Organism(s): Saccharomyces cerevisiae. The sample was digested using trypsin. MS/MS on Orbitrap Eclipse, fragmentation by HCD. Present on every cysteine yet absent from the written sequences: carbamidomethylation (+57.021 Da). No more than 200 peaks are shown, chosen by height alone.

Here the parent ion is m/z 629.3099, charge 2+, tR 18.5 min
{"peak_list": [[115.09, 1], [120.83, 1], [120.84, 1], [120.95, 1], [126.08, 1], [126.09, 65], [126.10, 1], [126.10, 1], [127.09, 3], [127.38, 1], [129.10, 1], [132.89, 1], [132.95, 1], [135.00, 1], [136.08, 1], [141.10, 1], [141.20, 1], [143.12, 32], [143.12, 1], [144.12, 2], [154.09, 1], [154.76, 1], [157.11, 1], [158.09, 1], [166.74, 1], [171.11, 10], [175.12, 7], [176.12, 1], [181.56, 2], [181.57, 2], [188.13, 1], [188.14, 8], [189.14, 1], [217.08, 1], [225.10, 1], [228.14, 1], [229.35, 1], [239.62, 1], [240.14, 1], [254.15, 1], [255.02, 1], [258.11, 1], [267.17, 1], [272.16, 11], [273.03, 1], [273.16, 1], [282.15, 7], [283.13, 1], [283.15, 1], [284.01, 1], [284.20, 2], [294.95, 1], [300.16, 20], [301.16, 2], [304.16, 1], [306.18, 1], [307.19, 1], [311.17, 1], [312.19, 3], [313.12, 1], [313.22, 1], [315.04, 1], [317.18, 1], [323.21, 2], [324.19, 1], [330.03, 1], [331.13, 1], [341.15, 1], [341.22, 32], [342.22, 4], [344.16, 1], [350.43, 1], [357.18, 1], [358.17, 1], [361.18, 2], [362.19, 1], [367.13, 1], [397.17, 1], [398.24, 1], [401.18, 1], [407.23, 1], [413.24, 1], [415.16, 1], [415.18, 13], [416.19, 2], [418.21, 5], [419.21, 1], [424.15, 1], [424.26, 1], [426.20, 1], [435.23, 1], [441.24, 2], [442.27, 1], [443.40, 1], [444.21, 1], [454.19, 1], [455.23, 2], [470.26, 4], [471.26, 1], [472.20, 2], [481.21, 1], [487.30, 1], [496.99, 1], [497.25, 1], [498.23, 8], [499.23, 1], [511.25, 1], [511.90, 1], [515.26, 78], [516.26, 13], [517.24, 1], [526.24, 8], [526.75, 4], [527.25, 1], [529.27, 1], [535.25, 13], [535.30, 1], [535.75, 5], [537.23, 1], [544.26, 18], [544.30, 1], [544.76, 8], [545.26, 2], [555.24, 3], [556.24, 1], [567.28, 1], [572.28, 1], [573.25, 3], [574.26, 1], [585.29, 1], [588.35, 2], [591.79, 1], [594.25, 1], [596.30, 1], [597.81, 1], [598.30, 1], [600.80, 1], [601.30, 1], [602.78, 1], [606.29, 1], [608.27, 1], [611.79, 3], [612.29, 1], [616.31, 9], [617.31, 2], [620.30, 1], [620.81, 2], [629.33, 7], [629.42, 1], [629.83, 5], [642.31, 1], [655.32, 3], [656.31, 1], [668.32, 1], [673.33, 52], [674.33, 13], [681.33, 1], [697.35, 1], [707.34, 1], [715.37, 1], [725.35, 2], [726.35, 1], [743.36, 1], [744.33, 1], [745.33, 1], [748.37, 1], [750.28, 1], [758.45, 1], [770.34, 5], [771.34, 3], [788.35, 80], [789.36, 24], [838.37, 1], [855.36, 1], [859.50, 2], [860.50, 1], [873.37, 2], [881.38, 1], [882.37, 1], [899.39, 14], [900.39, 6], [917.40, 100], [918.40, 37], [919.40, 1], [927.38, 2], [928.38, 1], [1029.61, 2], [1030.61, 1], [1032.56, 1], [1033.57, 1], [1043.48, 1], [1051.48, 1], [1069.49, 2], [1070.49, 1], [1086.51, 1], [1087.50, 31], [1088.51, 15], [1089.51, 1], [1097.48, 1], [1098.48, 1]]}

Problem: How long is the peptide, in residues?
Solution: A total of 12 residues.

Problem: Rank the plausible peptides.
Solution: GIK[Acetyl]EDGTPGGER - confident, 99%

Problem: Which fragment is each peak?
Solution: [(126.09, "imm K(ac)-17"), (127.09, "imm K(ac)-17 13C"), (143.12, "a2"), (144.12, "a2 13C"), (157.11, "y1-18"), (158.09, "y1-17"), (171.11, "b2"), (175.12, "y1"), (176.12, "y1 13C"), (272.16, "int K[Acetyl]E-28"), (273.16, "int K[Acetyl]E-28 13C"), (282.15, "int K[Acetyl]E-18"), (283.15, "int K[Acetyl]E-18 13C"), (284.20, "int IK[Acetyl]"), (300.16, "int K[Acetyl]E"), (301.16, "int K[Acetyl]E 13C"), (304.16, "y2"), (313.22, "a3"), (323.21, "b3-18"), (324.19, "b3-17"), (341.15, "int PGGE"), (341.22, "b3"), (342.22, "b3 13C"), (344.16, "y3-17"), (361.18, "y3"), (362.19, "y3 13C"), (397.17, "int K[Acetyl]ED-18"), (401.18, "y4-17"), (413.24, "int IK[Acetyl]E"), (415.18, "int K[Acetyl]ED"), (416.19, "int K[Acetyl]ED 13C"), (418.21, "y4"), (419.21, "y4 13C"), (442.27, "a4"), (470.26, "b4"), (471.26, "b4 13C"), (472.20, "int K[Acetyl]EDG"), (497.25, "y5-18"), (498.23, "y5-17"), (499.23, "y5-17 13C"), (515.26, "y5"), (516.26, "y5 13C"), (535.25, "y10-18^2"), (535.75, "y10-18^2 13C"), (544.26, "y10^2"), (544.76, "y10^2 13C"), (545.26, "y10^2 13C2"), (567.28, "b5-18"), (585.29, "b5"), (591.79, "y11-18^2"), (598.30, "y6-18"), (600.80, "y11^2"), (601.30, "y11^2 13C"), (616.31, "y6"), (617.31, "y6 13C"), (620.30, "parent-18^2"), (620.81, "parent-18^2 13C"), (642.31, "b6"), (655.32, "y7-18"), (673.33, "y7"), (674.33, "y7 13C"), (715.37, "a7"), (725.35, "b7-18"), (726.35, "b7-18 13C"), (743.36, "b7"), (770.34, "y8-18"), (788.35, "y8"), (789.36, "y8 13C"), (899.39, "y9-18"), (900.39, "y9-18 13C"), (917.40, "y9"), (918.40, "y9 13C"), (919.40, "y9 13C2"), (1069.49, "y10-18"), (1070.49, "y10-18 13C"), (1087.50, "y10"), (1088.51, "y10 13C"), (1089.51, "y10 13C2")]

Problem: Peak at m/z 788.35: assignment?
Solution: Ion: y8. m/z: 788.35. Corresponds to the last 8 residues (DGTPGGER), charge 1+.

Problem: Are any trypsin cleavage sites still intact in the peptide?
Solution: Missed sites: 0.

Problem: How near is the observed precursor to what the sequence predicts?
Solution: The m/z should be 629.3071 in theory, so the error is +4.4 ppm.